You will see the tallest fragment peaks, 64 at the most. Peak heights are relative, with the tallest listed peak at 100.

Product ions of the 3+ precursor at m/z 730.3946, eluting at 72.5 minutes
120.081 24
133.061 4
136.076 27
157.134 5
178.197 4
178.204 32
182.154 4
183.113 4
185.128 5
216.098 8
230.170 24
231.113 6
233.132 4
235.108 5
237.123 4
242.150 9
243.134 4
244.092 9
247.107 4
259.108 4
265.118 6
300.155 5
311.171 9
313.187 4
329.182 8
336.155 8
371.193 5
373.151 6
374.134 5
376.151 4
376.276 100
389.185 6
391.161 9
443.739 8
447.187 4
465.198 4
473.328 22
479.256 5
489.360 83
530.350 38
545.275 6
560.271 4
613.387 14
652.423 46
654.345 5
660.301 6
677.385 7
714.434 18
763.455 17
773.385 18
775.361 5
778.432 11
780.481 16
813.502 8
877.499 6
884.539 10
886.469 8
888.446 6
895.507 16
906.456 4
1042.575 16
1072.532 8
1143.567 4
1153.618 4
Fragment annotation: 120.081 Imm-F, 136.076 Imm-Y, 157.134 internal AI-28, 183.113 b2-18, 185.128 internal AI, 216.098 internal SQ, 230.170 whole tag, 235.108 internal YA, 237.123 internal TY-28, 242.150 internal QL, 243.134 internal LE, 244.092 internal DQ, 247.107 internal TY-18, 265.118 internal TY, 311.171 b3-18, 313.187 internal AIQ, 329.182 b3, 336.155 internal TYA, 371.193 internal QLE, 376.276 y1, 391.161 internal QFD, 465.198 internal ETYA, 489.360 y2, 652.423 y3, 654.345 b6-18, 763.455 y4-17, 780.481 y4, 877.499 y5-18, 888.446 b8-18, 895.507 y5, 906.456 b8, 1042.575 y6, 1153.618 y7-17
Ranking:
  LSQLETYAIQFDQYIK[+229.1629] (prob. 0.99)
Error: +0.0 ppm; Explained intensity: 63%; Cleavages seen: 8 of 15; Protein match: Apolipoprotein B-100 (Apob, E9Q414); Protein positions: 2170-2185

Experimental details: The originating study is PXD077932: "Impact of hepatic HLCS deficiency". The sample was sourced from Mus musculus. Conditions of this sample: run type: fraction series; material: liver; genotype: Hlcs floxed; time: 24 h fasted; tmt mix: eGFP-injected control and iCre-injected Hlcs liver knockout; fraction: 3. The digesting enzyme was trypsin. MS/MS on Orbitrap Fusion Lumos, fragmentation by HCD.